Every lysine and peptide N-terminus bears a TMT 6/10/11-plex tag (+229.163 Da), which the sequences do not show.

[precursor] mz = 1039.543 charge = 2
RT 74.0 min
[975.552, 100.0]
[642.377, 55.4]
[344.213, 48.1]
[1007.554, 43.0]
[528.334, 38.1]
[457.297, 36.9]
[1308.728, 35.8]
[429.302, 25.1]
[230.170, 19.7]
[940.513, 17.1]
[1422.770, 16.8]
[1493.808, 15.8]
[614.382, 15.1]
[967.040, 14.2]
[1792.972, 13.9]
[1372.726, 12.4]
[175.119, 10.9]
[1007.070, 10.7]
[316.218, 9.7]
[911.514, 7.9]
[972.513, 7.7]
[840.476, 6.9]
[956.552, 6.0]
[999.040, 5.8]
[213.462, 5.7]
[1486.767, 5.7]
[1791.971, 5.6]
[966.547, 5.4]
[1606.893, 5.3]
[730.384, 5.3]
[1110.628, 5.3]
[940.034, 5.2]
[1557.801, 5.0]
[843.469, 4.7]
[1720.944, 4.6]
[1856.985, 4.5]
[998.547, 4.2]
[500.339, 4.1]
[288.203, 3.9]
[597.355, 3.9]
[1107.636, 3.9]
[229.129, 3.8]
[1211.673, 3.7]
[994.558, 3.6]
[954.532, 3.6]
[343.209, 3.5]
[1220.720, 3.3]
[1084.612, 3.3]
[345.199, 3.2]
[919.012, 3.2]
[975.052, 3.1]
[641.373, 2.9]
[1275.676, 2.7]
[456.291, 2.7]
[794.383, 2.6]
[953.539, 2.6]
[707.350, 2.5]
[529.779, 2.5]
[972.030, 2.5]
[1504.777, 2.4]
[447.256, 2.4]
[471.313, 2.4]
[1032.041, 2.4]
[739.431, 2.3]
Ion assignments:
175.119: y1 +R
288.203: y2 +L
707.350: y6
794.383: y7 +S
344.213: b1 +N
457.297: b2 +I
528.334: b3 +A
642.377: b4 +N
739.431: b5 +P
840.476: b6 +T
911.514: b7 +A
730.384: y7-64
843.469: y8-64
956.552: y9-64
1275.676: y12-64
1372.726: y13-64
1486.767: y14-64
1557.801: y15-64
994.558: b8-64
1107.636: b9-64
1220.720: b10-64
316.218: a1
429.302: a2
500.339: a3
614.382: a4
1007.554: precursor-64^2
230.170: cleaved tag
Best match: NIANPTAM(ox)LLSASNM(ox)LR [99%]
Modified residues: oxidation on M8 and oxidation on M15 | Monoisotopic mass: 2077.0863 Da | Explained intensity: 53% | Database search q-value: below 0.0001 | Measured neutral mass: 2077.071 Da

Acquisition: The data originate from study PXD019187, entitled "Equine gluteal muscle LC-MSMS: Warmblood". The biological material was derived from Equus caballus. The sample: strain: Warmblood; material: gluteus medius muscle; mixed groups: myofibrillar myopathy and control horses in one TMT10 set; extract: RIPA buffer protein extract, tryptic peptides. Peptides were generated by digestion with trypsin. For these measurements the instrument was Q Exactive HF.